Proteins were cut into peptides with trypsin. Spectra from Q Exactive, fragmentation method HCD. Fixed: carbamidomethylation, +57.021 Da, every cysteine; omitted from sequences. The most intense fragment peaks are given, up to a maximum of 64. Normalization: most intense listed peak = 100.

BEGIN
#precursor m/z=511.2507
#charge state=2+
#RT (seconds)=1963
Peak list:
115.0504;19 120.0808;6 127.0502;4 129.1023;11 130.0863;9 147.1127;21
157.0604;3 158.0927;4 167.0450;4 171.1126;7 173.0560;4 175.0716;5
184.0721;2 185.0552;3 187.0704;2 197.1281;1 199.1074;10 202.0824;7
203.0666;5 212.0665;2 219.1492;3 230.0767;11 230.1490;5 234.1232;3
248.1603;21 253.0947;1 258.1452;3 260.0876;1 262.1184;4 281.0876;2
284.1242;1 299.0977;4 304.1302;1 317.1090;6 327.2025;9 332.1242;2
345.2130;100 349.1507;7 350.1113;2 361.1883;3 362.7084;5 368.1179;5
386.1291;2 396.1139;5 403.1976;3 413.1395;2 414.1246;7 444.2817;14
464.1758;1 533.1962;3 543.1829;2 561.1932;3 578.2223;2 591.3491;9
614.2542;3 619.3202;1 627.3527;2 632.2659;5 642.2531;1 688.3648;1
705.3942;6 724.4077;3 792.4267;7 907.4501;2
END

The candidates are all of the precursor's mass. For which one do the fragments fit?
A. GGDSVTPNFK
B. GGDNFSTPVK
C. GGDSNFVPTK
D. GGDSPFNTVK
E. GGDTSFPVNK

C, GGDSNFVPTK.

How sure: 99%
Matched peaks: 115.0504 b2 | 120.0808 F immonium | 129.1023 y1-H2O | 130.0863 y1-NH3 | 147.1127 y1 | 171.1126 internal PT-CO | 173.0560 internal GD | 175.0716 internal DS-CO | 185.0552 internal DS-H2O | 197.1281 internal VP | 199.1074 internal PT | 202.0824 a3 | 203.0666 internal DS | 212.0665 b3-H2O | 230.0767 b3 | 230.1490 y2-H2O | 234.1232 internal NF-CO | 248.1603 y2 | 260.0876 internal GDS | 262.1184 internal NF | 299.0977 b4-H2O | 317.1090 b4 | 327.2025 y3-H2O | 345.2130 y3 | 349.1507 internal SNF | 361.1883 internal NFV | 413.1395 b5-H2O | 414.1246 b5-NH3 | 444.2817 y4 | 464.1758 internal DSNF | 561.1932 b6-NH3 | 578.2223 b6 | 591.3491 y5 | 688.3648 y6-NH3 | 705.3942 y6 | 792.4267 y7 | 907.4501 y8